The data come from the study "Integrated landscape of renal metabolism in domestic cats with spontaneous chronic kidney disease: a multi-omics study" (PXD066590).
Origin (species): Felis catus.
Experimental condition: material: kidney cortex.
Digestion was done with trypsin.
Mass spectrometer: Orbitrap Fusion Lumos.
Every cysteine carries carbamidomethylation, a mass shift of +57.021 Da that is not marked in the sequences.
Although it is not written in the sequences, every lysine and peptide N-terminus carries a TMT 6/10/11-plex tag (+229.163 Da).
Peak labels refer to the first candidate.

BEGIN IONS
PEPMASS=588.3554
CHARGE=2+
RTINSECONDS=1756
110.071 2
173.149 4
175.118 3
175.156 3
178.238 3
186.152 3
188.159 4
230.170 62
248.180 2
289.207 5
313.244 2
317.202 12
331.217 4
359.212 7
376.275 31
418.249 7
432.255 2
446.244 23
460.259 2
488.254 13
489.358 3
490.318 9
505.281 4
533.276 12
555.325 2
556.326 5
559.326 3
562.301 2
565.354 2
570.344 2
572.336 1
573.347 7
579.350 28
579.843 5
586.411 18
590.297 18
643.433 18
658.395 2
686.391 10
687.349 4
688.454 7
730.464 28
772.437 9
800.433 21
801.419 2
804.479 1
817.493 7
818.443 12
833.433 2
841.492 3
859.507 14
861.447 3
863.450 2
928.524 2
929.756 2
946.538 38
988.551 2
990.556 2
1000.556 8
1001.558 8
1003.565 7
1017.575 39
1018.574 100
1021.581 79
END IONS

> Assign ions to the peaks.
230.170 -> tag ion; 376.275 -> y_1; 730.464 -> y_5; 579.350 -> p-18^2; 446.244 -> b_2; 800.433 -> b_6; 643.433 -> y_4; 590.297 -> b_4; 586.411 -> y_3; 859.507 -> y_6; 533.276 -> b_3; 317.202 -> b_1; 772.437 -> a_6; 418.249 -> a_2; 289.207 -> a_1; 579.843 -> p-17^2; 505.281 -> a_3; 687.349 -> b_5; 841.492 -> y_6-18; 489.358 -> y_2; 562.301 -> a_4

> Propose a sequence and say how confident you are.
SESGPLK
Confidence: 0.99

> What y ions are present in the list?
y1, y2, y3, y4, y5 and y6.

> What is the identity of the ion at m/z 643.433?
The ion at m/z 643.433 is y_4, corresponding to the last 4 residues (GPLK), charge 1+.

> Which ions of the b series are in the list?
b1, b2, b3, b4, b5 and b6.

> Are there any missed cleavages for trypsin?
No missed sites.